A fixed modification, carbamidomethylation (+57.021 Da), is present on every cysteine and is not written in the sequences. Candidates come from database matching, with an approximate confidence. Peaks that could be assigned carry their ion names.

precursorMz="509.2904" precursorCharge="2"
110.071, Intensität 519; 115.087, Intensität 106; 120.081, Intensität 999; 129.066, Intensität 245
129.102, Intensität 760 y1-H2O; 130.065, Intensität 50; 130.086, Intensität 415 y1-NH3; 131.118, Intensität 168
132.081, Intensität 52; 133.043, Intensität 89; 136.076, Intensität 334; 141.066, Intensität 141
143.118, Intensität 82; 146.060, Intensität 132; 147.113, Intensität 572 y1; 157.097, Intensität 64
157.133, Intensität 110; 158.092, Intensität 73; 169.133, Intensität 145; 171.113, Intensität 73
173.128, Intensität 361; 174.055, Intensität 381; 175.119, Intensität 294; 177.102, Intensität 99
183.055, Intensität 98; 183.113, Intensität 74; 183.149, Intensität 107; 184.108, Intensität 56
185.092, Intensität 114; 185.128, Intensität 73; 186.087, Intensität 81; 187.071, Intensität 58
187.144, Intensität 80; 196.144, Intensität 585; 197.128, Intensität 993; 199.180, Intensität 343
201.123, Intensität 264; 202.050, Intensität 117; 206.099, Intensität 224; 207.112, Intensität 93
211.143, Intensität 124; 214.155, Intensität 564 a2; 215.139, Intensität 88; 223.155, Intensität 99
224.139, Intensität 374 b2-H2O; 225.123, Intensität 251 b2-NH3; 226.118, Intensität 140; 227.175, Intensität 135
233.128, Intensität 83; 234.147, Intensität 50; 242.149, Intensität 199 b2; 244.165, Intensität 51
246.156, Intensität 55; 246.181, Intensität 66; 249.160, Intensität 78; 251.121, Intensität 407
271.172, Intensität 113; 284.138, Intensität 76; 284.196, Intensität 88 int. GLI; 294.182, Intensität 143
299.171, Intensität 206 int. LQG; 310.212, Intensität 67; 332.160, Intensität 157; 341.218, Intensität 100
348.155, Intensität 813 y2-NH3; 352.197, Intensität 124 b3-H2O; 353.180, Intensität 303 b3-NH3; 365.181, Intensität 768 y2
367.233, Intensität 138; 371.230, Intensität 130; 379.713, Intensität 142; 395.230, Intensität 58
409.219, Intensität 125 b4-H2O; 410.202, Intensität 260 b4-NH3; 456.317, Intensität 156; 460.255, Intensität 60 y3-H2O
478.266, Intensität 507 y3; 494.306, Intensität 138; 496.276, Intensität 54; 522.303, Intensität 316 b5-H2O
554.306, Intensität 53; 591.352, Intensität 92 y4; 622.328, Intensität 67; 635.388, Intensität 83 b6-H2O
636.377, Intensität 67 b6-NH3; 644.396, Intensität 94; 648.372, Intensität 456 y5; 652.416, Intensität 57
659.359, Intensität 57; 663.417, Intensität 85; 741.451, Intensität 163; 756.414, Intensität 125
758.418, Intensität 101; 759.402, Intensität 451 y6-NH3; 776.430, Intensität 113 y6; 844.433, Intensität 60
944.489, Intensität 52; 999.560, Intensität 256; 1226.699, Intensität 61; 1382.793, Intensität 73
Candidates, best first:
#1 QLQGLIW[Dioxidation]K (confidence 90%)
Calculated mass: 1016.5655 Da
Error: +0.8 ppm
Bond coverage: 6 of 7
Residues the ladder does not order: Q1-L2

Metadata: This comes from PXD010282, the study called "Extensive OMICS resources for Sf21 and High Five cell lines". The study covers Spodoptera frugiperda and Trichoplusia ni. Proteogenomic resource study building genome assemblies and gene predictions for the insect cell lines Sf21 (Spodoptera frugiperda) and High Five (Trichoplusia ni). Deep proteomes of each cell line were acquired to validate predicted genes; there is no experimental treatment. Experimental condition: strain: Sf21; material: cells; extract: tryptic peptides, high pH reversed-phase prefractionated; method: MaxQuant Andromeda peak list, HCD FTMS. Cleavage enzyme: trypsin. Processing: isotope clusters collapsed and converted to charge 1; other peaks left as measured.